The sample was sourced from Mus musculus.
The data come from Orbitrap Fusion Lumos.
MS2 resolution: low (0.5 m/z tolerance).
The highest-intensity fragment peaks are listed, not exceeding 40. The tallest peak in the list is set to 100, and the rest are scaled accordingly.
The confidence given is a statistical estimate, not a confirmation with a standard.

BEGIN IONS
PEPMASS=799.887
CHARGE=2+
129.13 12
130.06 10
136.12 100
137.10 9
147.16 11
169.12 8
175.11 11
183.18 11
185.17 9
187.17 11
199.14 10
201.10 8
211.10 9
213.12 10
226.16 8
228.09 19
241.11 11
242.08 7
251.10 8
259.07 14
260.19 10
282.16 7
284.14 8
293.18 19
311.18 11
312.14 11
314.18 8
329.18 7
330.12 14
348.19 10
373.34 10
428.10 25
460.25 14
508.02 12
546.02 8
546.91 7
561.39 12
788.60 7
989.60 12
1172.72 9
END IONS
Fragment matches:
147.16	y1 +K
260.19	y2 +L
373.34	y3 +L
460.25	y4 +S
561.39	y5 +T
788.60	y7 +NL
228.09	b2 +LN
329.18	b3 +T
129.13	y1-H2O
508.02	y9-H2O++
1172.72	y11-H3PO4
211.10	b2-NH3
311.18	b3-H2O
Possible identities:
1. LNTAS(ph)EDNLTSLLK, probability 0.95
Share of listed intensity explained: 28% | Protein match: Voltage-gated inwardly rectifying potassium channel KCNH7 (Kcnh7, Q9ER47) | Residues: 1131-1144 | Species: Mus musculus | Neutral mass: 1597.759 Da